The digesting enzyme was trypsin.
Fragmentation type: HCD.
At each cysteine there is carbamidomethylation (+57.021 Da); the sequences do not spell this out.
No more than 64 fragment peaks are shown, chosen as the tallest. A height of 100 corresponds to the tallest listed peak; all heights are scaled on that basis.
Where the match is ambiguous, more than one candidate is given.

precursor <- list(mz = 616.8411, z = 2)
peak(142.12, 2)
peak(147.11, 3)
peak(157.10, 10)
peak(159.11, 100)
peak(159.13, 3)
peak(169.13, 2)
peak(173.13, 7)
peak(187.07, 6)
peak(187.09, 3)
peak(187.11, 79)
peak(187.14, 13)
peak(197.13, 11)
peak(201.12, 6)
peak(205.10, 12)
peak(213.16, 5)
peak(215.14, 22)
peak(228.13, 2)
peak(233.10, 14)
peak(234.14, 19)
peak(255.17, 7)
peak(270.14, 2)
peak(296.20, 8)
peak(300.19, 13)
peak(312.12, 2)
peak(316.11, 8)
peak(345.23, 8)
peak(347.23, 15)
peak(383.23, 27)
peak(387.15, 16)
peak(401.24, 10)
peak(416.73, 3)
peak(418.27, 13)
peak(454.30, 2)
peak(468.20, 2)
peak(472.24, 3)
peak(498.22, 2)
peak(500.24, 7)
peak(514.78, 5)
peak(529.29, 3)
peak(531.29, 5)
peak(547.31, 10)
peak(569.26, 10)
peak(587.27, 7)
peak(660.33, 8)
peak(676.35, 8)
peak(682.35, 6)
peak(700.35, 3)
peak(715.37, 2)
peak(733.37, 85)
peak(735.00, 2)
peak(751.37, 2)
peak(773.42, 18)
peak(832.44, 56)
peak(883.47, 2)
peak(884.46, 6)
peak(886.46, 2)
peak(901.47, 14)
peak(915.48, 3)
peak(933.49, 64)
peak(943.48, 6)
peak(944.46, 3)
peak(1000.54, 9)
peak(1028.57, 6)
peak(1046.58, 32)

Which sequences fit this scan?
SVLTVGEEALSK
How sure: 99%

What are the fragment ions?
y1+ (147.11) | int VG (157.10) | a2+ (159.11) | int TV-CO (173.13) | int GE (187.07) | b2+ (187.11) | int LT-CO (187.14) | int LT-H2O (197.13) | int TV (201.12) | int VL (213.16) | int LT (215.14) | y2+ (234.14) | b3+ (300.19) | int GEE (316.11) | y3+ (347.23) | b4-H2O+ (383.23) | int GEEA (387.15) | b4+ (401.24) | y8++ (416.73) | y4+ (418.27) | y10-H2O++ (514.78) | y5-H2O+ (529.29) | y5+ (547.31) | y6+ (676.35) | y7-H2O+ (715.37) | y7+ (733.37) | y8+ (832.44) | b9+ (886.46) | y9-H2O+ (915.48) | y9+ (933.49) | y10-H2O+ (1028.57) | y10+ (1046.58)
Apparently also in the isolation window: TMVQLEADLGR (2+), giving b2+ (233.10) | y3+ (345.23) | y5+ (531.29) | y6+ (660.33) | y7+ (773.42) | y8+ (901.47) | y9+ (1000.54)